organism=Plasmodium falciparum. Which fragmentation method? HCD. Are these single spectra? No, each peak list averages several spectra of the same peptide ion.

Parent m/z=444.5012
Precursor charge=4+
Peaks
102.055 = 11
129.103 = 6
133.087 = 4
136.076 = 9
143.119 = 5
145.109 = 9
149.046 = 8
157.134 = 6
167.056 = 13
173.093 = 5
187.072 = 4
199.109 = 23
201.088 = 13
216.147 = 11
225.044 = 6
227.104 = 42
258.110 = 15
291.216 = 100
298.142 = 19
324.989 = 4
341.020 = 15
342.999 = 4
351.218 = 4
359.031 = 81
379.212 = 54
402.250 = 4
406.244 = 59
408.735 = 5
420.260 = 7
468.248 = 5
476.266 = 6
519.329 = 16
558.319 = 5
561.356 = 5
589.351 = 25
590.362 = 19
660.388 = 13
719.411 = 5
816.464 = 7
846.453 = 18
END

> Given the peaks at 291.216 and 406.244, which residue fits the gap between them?
The spacing of 115.028 matches aspartate (D), whose residue mass is 115.027.

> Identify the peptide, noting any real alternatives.
[+144.1021]-AYPLAEGLPEAIDK[+144.1021] [very strong]

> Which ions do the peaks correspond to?
y1 = 291.216 | y2 = 406.244 | y3 = 519.329 | y4 = 590.362 | y5 = 719.411 | y6 = 816.464 | y6²⁺ = 408.735 | b1 = 216.147 | b2 = 379.212 | b3 = 476.266 | b4 = 589.351 | b5 = 660.388 | b7 = 846.453 | a2 = 351.218 | a4 = 561.356 | internal AE-CO = 173.093 | internal EG = 187.072 | internal PE-CO = 199.109 | internal AE = 201.088 | internal PE = 227.104 | internal AEG = 258.110 | internal PEA = 298.142 | internal PLAEG = 468.248 | imm(E) = 102.055 | imm(Y) = 136.076 | tag ion = 145.109

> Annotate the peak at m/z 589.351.
m/z 589.351 = b4; the first 4 residues (AYPL), charge 1+.

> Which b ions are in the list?
b1, b2, b3, b4, b5 and b7.

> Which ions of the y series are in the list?
y1, y2, y3, y4, y5 and y6.